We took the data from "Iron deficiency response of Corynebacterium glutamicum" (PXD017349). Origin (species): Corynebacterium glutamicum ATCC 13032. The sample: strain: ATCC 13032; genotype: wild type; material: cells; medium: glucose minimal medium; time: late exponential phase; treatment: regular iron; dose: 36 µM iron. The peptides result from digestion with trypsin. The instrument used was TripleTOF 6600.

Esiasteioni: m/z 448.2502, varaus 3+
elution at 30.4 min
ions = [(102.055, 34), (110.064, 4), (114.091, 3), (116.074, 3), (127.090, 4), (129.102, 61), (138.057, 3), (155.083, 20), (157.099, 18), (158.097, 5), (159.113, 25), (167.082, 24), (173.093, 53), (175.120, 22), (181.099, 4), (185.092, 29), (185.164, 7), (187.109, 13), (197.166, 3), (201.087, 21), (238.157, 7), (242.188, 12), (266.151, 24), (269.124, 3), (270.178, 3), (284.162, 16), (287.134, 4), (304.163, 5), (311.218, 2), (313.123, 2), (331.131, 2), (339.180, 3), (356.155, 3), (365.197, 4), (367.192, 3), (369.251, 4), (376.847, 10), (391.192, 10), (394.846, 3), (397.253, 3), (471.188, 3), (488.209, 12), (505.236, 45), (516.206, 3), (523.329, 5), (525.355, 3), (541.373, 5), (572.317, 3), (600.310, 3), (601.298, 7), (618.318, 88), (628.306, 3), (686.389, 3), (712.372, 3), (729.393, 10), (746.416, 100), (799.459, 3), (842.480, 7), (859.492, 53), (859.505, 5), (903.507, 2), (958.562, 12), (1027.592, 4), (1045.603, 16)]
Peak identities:
- 175.120: y1 +R
- 304.163: y2 +E
- 391.192: y3 +S
- 505.236: y4 +N
- 618.318: y5 +I
- 746.416: y6 +K
- 859.505: y7 +I
- 958.562: y8 +V
- 1045.603: y9 +S
- 201.087: b2 +AE
- 287.134: y2-NH3
- 488.209: y4-NH3
- 600.310: y5-H2O
- 601.298: y5-NH3
- 729.393: y6-NH3
- 365.197: y6-NH3^2+
- 842.480: y7-NH3
- 1027.592: y9-H2O
- 173.093: a2
- 159.113: int. SV-CO
- 167.082: int. PS-H2O
- 185.092: int. PS
- 187.109: int. SV
- 242.188: int. IK
- 266.151: int. PSV-H2O
- 284.162: int. PSV
- 102.055: imm. E
Possible identities:
1) AEPSVIKINSER (very high)
Chemical formula: C57H99N17O20 | Error: +2.6 ppm | Explained intensity: 69% | Protein: Small ribosomal subunit protein bS16 (rpsP, Q8NNX3) | Location: 44-55 | Taxon: Corynebacterium glutamicum | Residues the ladder does not order: A1-E2